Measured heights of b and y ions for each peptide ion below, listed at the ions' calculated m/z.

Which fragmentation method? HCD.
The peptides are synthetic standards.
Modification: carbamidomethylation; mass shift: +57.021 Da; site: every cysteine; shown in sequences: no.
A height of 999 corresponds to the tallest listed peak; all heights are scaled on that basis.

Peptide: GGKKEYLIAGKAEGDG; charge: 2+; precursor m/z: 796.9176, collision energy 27
191.066=93 <y2>
243.145=114 <b3>
371.240=261 <b4>
448.167=153 <y5>
500.283=364 <b5>
576.262=141 <y6>
608.856=312 <b12++>
633.284=564 <y7>
663.346=298 <b6>
673.377=817 <b13++>
675.849=271 <y13++>
701.888=176 <b14++>
704.321=895 <y8>
739.896=105 <y14++>
759.402=999 <b15++>
768.407=81 <y15++>
776.430=565 <b7>
817.405=520 <y9>
889.514=615 <b8>
930.489=327 <y10>
960.551=444 <b9>
1017.573=100 <b10>
1093.552=403 <y11>
1145.668=199 <b11>
1216.705=138 <b12>
1222.595=394 <y12>
1350.690=205 <y13>

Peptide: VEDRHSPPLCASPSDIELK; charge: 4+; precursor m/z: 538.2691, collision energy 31
147.113=484 <y1>
229.118=128 <b2>
260.197=153 <y2>
362.672=132 <b6++>
389.239=76 <y3>
397.857=69 <b10+++>
401.221=467 <y7++>
411.199=114 <b7++>
444.737=134 <y8++>
450.547=108 <b12+++>
459.725=163 <b8++>
482.898=48 <b13+++>
500.246=131 <b4>
516.267=861 <b9++>
596.282=710 <b10++>
631.801=426 <b11++>
637.305=140 <b5>
665.340=59 <y12++>
704.383=312 <y6>
713.866=81 <y13++>
724.337=318 <b6>
757.382=159 <y14++>
801.435=999 <y7>
888.467=161 <y8>
1031.527=78 <b9>

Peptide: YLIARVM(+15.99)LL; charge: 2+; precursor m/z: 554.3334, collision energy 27
132.102=76 <y1>
245.186=123 <y2>
277.155=422 <b2>
390.239=40 <b3>
416.260=41 <y7++>
432.244=72 <b7++>
472.802=31 <y8++>
488.786=46 <b8++>
647.391=61 <y5>
716.445=40 <b6>
718.428=358 <y6>
831.512=999 <y7>
863.481=203 <b7>
944.596=88 <y8>
976.565=62 <b8>